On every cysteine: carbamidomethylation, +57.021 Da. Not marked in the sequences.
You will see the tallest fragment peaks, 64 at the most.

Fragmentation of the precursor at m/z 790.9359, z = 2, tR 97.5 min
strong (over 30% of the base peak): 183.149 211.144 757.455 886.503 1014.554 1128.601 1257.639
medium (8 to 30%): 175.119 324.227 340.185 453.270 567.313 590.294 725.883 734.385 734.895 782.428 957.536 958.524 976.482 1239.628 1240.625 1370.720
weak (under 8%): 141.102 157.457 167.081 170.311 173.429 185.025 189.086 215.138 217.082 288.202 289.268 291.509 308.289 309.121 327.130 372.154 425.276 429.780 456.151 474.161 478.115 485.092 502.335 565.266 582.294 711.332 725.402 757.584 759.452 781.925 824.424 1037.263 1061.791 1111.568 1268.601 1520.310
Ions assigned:
m/z 175.119: y1 +R
m/z 288.202: y2 +I
m/z 502.335: y4 +TL
m/z 757.455: y7 +PSA
m/z 886.503: y8 +E
m/z 957.536: y9 +A
m/z 1014.554: y10 +G
m/z 1128.601: y11 +N
m/z 1257.639: y12 +E
m/z 1370.720: y13 +I
m/z 734.385: y14^2 +P
m/z 211.144: b2 +LP
m/z 324.227: b3 +I
m/z 453.270: b4 +E
m/z 567.313: b5 +N
m/z 1111.568: y11-NH3
m/z 1239.628: y12-H2O
m/z 1240.625: y12-NH3
m/z 725.883: y14-NH3^2
m/z 183.149: a2
m/z 425.276: a4
m/z 781.925: precursor-H2O^2
m/z 782.428: precursor-NH3^2
m/z 215.138: internal TL
m/z 340.185: internal PIE
m/z 372.154: internal ENGA
Leading candidate: LPIENGAEPSATLIR - 99%
Formula: C69H117N19O23 | Bonds covered: 11 of 14 | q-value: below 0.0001 | Precursor neutral mass: 1579.857 Da

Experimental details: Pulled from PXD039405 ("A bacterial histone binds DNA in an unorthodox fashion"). Conditions of this sample: organism: Bdellovibrio bacteriovorus; material: cells; extract: whole cell extract; method: Q Exactive, HCD, 120 min gradient. The protease here was trypsin. The fragmentation method was HCD.